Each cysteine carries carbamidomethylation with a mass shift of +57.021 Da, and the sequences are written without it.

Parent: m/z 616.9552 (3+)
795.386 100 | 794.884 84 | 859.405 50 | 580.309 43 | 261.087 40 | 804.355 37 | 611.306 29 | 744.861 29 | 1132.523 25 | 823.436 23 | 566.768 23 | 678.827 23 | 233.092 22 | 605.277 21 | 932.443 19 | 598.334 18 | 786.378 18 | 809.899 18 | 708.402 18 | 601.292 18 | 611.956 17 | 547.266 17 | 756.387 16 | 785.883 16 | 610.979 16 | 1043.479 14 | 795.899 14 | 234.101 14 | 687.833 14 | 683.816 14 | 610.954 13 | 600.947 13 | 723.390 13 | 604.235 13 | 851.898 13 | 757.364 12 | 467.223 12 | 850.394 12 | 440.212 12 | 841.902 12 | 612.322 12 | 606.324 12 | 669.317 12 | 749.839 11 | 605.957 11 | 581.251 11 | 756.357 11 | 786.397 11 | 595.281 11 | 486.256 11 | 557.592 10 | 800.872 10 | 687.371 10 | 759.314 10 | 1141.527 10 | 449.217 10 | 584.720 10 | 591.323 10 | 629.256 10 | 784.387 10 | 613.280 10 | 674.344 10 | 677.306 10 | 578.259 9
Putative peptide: METNQLAEKDEFEHK
Reliability: 0.85
Modified residues: none; Precursor mass error: +4.2 ppm; Residues whose order the peaks leave open: T3-Q5, A7-E8, D10-K15
Peak identities: 233.092 [a2], 261.087 [b2], 566.768 [y9(2+)], 604.235 [b5], 610.954 [precursor-H2O(3+)], 678.827 [y11-NH3(2+)], 785.883 [y13-H2O(2+)], 786.378 [y13-NH3(2+)], 794.884 [y13(2+)], 795.386 [y13(2+) M+1], 804.355 [y6], 850.394 [y14-H2O(2+)], 859.405 [y14(2+)], 932.443 [y7], 1043.479 [y8-H2O], 1132.523 [y9]

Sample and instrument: This sample is of Adineta vaga origin. Conditions of this sample: material: whole animal soluble protein extract. Protease used: trypsin. Tandem mass spectra were obtained on timsTOF Pro.